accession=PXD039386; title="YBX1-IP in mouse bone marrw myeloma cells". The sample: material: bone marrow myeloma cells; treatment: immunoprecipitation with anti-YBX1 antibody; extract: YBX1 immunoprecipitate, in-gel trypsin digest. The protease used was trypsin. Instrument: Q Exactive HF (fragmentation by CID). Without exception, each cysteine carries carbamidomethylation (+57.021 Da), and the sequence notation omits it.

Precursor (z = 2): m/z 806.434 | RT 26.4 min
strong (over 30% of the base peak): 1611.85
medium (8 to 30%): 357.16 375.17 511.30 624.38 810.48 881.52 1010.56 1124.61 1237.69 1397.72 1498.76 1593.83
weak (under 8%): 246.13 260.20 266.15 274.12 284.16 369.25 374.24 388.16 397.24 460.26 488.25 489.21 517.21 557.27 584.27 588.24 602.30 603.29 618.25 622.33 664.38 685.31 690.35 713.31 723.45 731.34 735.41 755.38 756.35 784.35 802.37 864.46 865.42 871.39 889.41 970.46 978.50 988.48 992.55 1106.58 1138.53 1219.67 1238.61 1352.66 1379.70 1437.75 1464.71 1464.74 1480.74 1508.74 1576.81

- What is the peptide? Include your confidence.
  LTCLNEASVLHNLK (99%)

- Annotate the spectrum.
  y2 at 260.20; y3 at 374.24; y4 at 511.30; y5 at 624.38; y6 at 723.45; y7 at 810.48; y8 at 881.52; y9 at 1010.56; y10 at 1124.61; y11 at 1237.69; y12 at 1397.72; y13 at 1498.76; b3 at 375.17; b4 at 488.25; b5 at 602.30; b6 at 731.34; b7 at 802.37; b8 at 889.41; b9 at 988.48; b11 at 1238.61; b12 at 1352.66; y9-H2O at 992.55; y11-H2O at 1219.67; y12-H2O at 1379.70; y12-H2O^2 at 690.35; y13-H2O at 1480.74; b3-H2O at 357.16; b8-H2O at 871.39; b9-H2O at 970.46; a4 at 460.26; parent at 1611.85; int. CL-CO at 246.13; int. CL at 274.12; int. CLN at 388.16; int. TCLN at 489.21; int. CLNE at 517.21

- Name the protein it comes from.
  Myosin-10 (Myh10, Q61879), residues 93 to 106 (not unique: other genes encoding it, 1).

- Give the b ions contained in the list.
  b3, b4, b5, b6, b7, b8, b9, b11 and b12.

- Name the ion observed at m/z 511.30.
  The m/z 511.30 peak is y4, meaning the last 4 residues (HNLK), charge 1+.